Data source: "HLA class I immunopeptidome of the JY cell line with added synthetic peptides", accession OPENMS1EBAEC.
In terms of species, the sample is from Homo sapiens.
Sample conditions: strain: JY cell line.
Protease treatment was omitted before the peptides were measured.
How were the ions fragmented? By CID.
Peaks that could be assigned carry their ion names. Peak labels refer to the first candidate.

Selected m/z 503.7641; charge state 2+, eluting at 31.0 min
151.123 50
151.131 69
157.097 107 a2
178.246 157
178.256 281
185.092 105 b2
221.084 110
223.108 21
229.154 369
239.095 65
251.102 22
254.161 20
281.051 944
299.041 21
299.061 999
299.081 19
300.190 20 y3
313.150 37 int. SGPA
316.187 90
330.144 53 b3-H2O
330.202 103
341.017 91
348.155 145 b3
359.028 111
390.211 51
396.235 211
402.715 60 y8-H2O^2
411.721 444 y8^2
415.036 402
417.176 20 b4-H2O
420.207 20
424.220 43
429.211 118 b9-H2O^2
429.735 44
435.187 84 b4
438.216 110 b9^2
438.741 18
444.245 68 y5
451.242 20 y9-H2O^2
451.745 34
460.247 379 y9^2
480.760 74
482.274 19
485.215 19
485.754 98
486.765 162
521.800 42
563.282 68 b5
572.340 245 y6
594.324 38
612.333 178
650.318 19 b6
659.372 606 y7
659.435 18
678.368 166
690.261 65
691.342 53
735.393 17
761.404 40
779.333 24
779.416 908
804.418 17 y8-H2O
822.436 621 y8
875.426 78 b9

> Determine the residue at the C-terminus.
Leucine or isoleucine, written L/I.

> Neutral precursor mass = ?
First m/z − 1.00728, then × 2: 1005.514 Da.

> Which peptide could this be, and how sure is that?
SPYSKSGPAL, 99%